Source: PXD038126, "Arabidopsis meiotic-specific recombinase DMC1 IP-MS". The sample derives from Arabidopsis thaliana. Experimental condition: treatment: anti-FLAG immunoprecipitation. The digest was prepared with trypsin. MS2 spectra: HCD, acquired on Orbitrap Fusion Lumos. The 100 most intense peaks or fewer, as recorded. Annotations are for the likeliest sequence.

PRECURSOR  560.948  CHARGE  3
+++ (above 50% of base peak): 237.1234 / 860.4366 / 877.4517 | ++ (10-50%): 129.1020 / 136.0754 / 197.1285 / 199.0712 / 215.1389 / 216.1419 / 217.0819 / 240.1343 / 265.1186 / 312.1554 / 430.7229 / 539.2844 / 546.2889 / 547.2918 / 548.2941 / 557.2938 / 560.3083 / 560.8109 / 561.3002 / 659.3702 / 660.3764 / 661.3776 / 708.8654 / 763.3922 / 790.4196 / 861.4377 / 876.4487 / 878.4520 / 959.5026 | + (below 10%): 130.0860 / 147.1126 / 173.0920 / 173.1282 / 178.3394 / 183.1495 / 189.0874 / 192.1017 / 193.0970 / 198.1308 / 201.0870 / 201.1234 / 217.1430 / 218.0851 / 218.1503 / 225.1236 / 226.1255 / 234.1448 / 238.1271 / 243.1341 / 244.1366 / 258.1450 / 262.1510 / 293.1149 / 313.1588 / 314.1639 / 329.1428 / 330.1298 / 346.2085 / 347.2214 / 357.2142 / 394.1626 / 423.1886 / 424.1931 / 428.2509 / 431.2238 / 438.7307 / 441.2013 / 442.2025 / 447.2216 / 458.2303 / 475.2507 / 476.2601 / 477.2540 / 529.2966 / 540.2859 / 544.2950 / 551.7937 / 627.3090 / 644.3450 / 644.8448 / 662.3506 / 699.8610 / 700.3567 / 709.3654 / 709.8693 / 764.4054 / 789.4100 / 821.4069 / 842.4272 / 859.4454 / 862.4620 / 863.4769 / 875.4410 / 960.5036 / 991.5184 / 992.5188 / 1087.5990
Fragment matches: y1 +K = 147.1126, y2 +S = 234.1448, y7 = 763.3922, y8 +P = 860.4366, y8++ = 430.7229, y9 +V = 959.5026, y10 +K = 1087.5990, y12++ +AE = 644.3450, y13++ +E = 708.8654, b2 +TY = 265.1186, b3 +E = 394.1626, b7 = 821.4069, y1-H2O = 129.1020, y1-NH3 = 130.0860, y8-H2O = 842.4272, y13-H2O++ = 699.8610, a2 = 237.1234, int(EAE) = 330.1298, int(EKV) = 357.2142, int(AEKV) = 428.2509, Y immonium = 136.0754, a2 iso1 = 238.1271, y8++ iso1 = 431.2238, y12++ iso1 = 644.8448, y13-H2O++ iso1 = 700.3567, y13++ iso1 = 709.3654, y13++ iso2 = 709.8693, y8 iso1 = 861.4377, y9 iso1 = 960.5036
Interpretation: TYEAEKVPTGEELSK, 99%
Mods: none
Formula: C73H117N17O28
Share of listed intensity explained: 38%
Bonds covered: 8 of 14
Measured neutral mass: 1679.822 Da
Order not fixed by the main ion series: T1-Y2, A4-E5, T9-L13